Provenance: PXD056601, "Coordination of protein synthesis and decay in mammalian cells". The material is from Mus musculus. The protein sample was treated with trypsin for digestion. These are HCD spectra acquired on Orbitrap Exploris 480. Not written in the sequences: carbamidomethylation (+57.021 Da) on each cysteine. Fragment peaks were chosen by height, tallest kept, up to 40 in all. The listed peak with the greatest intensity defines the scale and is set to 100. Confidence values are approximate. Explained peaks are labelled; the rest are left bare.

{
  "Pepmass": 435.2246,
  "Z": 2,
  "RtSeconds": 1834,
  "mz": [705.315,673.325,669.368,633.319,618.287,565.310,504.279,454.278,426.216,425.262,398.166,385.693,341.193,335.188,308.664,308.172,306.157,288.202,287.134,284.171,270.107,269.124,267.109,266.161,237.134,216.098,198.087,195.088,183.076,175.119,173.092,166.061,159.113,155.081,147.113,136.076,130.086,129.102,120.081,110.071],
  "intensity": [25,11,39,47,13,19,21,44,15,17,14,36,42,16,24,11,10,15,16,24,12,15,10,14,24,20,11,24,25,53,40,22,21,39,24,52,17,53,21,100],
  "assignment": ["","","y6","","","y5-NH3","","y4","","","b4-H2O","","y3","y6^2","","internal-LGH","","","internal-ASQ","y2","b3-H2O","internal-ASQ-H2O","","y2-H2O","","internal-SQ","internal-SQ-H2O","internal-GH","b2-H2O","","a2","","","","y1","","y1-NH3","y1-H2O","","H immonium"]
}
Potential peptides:
1. EASQLGHK | 0.99
Mods: none
Calculated mass: 868.4403 Da
Intensity explained: 55%
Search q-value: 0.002
Protein: Talin-1 (Tln1, P26039)
Position in protein: 1723-1730
Termini: one end was not made by the enzyme
Residues the ladder does not order: E1-A2, S3-Q4